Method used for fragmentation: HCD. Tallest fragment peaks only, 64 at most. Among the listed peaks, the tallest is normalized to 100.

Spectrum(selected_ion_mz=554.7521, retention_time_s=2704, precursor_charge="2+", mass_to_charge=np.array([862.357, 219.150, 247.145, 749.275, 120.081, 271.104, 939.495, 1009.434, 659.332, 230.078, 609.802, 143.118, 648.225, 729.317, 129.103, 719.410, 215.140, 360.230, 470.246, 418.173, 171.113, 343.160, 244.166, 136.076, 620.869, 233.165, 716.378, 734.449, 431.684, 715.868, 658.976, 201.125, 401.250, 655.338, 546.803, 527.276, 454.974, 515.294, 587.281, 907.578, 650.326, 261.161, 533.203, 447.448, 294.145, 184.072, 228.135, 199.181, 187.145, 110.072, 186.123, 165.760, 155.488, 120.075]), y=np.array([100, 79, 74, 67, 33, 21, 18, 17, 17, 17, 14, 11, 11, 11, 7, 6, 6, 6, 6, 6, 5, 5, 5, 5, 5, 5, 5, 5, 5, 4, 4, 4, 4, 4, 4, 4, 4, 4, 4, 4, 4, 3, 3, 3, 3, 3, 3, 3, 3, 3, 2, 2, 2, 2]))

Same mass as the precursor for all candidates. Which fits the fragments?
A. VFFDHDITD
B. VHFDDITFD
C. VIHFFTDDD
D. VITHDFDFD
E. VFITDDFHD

The answer is E, VFITDDFHD. Count of matched b and y ions: 4 for A, 1 for B, 1 for C, 1 for D and 10 for E.

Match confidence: 0.99
Explained peaks: {"110.072": "immonium H", "120.081": "immonium F", "187.145": "internal-IT-CO", "215.140": "internal-IT", "219.150": "a2+", "233.165": "internal-FI-CO", "247.145": "b2+", "261.161": "internal-FI", "271.104": "y2+", "360.230": "b3+", "418.173": "y3+", "431.684": "y7++", "533.203": "y4+", "648.225": "y5+", "749.275": "y6+", "862.357": "y7+", "1009.434": "y8+"}